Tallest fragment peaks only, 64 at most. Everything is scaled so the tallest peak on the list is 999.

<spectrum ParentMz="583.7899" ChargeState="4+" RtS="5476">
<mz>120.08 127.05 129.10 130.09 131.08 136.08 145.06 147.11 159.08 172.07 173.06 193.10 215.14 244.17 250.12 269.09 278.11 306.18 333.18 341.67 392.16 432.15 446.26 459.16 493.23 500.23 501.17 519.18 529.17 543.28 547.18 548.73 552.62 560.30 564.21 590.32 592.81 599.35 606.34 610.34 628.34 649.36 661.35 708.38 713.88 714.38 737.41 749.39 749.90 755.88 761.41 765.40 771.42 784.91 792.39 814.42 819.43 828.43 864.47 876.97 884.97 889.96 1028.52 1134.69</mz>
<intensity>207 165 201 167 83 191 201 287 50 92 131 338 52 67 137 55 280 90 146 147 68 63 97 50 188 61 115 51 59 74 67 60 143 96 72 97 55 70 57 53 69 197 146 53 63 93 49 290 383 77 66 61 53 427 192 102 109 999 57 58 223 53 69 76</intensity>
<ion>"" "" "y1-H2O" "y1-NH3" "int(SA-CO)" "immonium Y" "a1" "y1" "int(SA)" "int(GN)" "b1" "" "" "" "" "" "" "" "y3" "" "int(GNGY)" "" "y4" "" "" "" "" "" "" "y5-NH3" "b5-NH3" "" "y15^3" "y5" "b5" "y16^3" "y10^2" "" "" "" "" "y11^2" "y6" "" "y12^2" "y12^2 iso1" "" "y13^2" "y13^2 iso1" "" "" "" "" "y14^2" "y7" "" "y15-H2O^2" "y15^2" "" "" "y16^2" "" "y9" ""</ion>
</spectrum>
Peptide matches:
1. (+57.02)-DGNGYISAAELRHVMTNLGEK (prob. 0.30)

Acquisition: The peptides result from digestion with trypsin. Spectra were acquired by HCD fragmentation; the instrument was Orbitrap Exploris 480.